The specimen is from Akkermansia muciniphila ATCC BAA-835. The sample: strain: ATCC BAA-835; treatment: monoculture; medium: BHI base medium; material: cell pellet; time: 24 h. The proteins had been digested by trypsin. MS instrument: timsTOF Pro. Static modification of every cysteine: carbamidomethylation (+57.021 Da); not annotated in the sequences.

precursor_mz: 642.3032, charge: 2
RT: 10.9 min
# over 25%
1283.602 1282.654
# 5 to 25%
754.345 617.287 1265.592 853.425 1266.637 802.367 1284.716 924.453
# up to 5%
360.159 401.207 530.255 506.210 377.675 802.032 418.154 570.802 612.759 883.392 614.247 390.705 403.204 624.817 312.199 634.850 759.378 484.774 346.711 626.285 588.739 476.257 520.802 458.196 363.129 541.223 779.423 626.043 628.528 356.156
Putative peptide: MDLAVHSEPER (prob. 0.99)
Mods: none
Molecular formula: C53H86N16O19S
Precursor error: -4.5 ppm
Explained intensity: 53%
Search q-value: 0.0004
Source protein: oligopeptidase A (Amuc_2040, B2UP79)
Location: 601-611
Organism: Akkermansia muciniphila
Measured neutral mass: 1282.592 Da
Peak identities:
* 360.159 = b3
* 377.675 = b7(2+)
* 401.207 = y3
* 530.255 = b5
* 617.287 = y5
* 754.345 = b7
* 853.425 = y7
* 883.392 = b8
* 924.453 = y8
* 1283.602 = prec